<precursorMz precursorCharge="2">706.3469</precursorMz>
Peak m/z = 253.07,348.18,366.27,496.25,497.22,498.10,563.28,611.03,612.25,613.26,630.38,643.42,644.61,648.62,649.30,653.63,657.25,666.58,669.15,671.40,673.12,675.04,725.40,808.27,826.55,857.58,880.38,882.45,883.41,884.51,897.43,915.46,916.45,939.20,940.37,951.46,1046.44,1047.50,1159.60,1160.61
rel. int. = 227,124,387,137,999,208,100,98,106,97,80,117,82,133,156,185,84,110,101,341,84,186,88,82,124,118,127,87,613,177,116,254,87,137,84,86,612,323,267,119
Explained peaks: 497.22 y4, 612.25 y5 +D, 725.40 y6 +L, 826.55 y7 +T, 883.41 y8 +G, 1046.44 y9 +Y, 1159.60 y10 +L, 649.30 y11^2+ +H, 253.07 b2 +DH, 366.27 b3 +L, 915.46 b8, 348.18 b3-18, 897.43 b8-18, 498.10 y4 13C, 884.51 y8 13C, 916.45 b8 13C, 1047.50 y9 13C, 1160.61 y10 13C
Leading candidate: DHLYGTLDPNTR[+10.0083]
Est. probability: 0.99
Modifications: a heavy SILAC label on R12; Chemical formula: C54[13C]6H92N14[15N]4O21; Theoretical neutral mass: 1410.6767 Da; Mass error: +1.8 ppm; Intensity explained: 65%; Taxon: Homo sapiens; Observed mass: 1410.679 Da; Residues the ladder does not order: P9-R12

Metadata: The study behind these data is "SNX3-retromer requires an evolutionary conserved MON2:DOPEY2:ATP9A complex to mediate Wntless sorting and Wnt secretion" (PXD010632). Derived from Homo sapiens. Conditions of this sample: strain: RPE-1; material: cell lysate; extract: GFP nanotrap immunoprecipitation; silac channels: GFP (light), GFP-SNX3 (medium), GFP-SNX12 (heavy). Protease used: trypsin. Instrument = LTQ Orbitrap Velos; fragmentation = CID. Low-resolution MS/MS; allow 0.5 m/z on fragment masses.